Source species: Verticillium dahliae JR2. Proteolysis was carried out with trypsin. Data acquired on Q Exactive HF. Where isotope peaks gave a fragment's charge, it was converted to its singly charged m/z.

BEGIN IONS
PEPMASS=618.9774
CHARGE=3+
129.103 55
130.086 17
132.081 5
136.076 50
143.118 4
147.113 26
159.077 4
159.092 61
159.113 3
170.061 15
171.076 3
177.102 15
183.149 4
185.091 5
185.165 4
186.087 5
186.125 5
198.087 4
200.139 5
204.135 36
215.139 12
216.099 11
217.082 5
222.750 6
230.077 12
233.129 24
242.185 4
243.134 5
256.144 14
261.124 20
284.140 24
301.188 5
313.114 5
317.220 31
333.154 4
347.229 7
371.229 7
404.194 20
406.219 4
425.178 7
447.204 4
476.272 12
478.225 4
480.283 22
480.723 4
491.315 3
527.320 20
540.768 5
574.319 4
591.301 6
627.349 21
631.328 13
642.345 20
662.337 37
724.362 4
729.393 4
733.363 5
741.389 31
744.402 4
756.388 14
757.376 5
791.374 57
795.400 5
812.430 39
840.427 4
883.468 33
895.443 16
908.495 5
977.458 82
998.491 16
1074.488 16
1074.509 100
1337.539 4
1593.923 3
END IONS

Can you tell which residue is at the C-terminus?
It is lysine (K).

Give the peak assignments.
129.103 (y1-H2O), 136.076 (imm(Y)), 812.430 (y7), 204.135 (y2), 883.468 (y8), 317.220 (y3), 741.389 (y6), 147.113 (y1), 480.283 (y4), 627.349 (y5), 404.194 (int(AANF)), 527.320 (b5), 642.345 (b6), 130.086 (y1-NH3), 998.491 (y9), 756.388 (b7), 371.229 (b3), 186.125 (y2-H2O), 795.400 (y7-NH3), 242.185 (b2), 478.225 (b9-NH3²⁺), 724.362 (y6-NH3), 333.154 (int(ANF)), 159.113 (y3²⁺)

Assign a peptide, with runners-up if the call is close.
KIEGVDNTDAANFYLGK (high, 99%)